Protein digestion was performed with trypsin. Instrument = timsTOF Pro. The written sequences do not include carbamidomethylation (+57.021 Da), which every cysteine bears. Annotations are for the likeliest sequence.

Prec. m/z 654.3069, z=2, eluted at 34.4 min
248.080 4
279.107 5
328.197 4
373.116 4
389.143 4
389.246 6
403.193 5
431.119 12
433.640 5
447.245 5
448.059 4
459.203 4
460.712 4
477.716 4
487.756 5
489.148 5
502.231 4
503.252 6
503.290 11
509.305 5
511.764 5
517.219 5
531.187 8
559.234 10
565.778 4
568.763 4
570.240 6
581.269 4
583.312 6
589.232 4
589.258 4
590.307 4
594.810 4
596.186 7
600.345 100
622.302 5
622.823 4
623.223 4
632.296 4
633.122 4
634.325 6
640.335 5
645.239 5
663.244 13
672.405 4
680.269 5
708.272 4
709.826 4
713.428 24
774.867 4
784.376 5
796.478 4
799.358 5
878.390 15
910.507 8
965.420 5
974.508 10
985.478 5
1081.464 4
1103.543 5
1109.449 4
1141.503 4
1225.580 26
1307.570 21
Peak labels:
- y3, 389.246
- b4-NH3, 431.119
- y8^2+, 487.756
- y4, 503.290
- b5-CH4SO, 531.187
- y5-NH3, 583.312
- y5, 600.345
- parent-CH4SO^2+, 622.302
- a6, 680.269
- b6, 708.272
- y6, 713.428
- y8-CH4SO, 910.507
- y8, 974.508
- y9, 1103.543
Possible identities:
  GM(+15.99)ENM(+15.99)IPNLTR (99%)
Modified residues: oxidation on M2 and oxidation on M5; Molecular formula: C52H90N16O19S2; Theoretical neutral mass: 1306.6010 Da; Error: -1.3 ppm; Observed mass: 1306.599 Da; Residues the ladder does not order: G1-M2, N4-M5, L9-R11